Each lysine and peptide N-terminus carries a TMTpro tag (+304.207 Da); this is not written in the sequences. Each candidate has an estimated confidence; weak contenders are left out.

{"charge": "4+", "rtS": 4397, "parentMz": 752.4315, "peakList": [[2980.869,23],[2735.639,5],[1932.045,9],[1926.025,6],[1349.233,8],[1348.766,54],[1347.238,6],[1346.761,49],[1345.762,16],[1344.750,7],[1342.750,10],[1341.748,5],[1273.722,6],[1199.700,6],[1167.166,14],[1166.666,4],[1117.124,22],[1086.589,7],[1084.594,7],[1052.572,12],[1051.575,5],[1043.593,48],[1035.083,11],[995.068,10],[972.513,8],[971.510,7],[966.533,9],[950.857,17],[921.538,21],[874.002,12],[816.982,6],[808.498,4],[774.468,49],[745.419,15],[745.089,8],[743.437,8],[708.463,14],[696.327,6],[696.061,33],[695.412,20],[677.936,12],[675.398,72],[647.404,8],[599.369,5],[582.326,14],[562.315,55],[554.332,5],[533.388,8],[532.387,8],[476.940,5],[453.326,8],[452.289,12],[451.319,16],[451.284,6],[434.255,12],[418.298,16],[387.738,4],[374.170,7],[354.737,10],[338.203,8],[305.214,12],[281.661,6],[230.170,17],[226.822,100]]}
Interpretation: EQIVFPEINYDKVDKTR [99%]
Modified residues: only the fixed ones | Calculated mass: 3005.7008 Da | Cleavages seen: 10 of 16 | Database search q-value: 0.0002 | Observed mass: 3005.697 Da | Order taken from the database: E7-I8, Y10-D11, K12-D14, K15-R17
What each peak is: b3 at 675.398, b2 at 562.315, b4 at 774.468, y12^2+ at 1043.593, y12^3+ at 696.061, y13^2+ at 1117.124, b5 at 921.538, y13^3+ isotope at 745.419, y3 at 708.463, y9^2+ at 874.002, y6^3+ at 452.289, y6^2+ at 677.936, intact tag at 305.214, b1 at 434.255, y12-17^2+ at 1035.083, y11^2+ at 995.068, y3^2+ at 354.737, a3 at 647.404, y13^3+ at 745.089, internal FPE at 374.170, y8^2+ at 816.982, y14^2+ at 1166.666

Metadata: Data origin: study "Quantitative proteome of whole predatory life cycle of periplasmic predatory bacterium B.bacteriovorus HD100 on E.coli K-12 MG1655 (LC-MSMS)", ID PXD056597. The sample was obtained from Bdellovibrio bacteriovorus HD100. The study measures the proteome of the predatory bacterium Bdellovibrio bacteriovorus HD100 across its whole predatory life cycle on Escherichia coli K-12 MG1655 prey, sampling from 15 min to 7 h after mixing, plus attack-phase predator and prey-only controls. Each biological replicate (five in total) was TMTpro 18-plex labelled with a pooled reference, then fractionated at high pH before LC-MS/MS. Protease used: trypsin. Run on Orbitrap Fusion Lumos.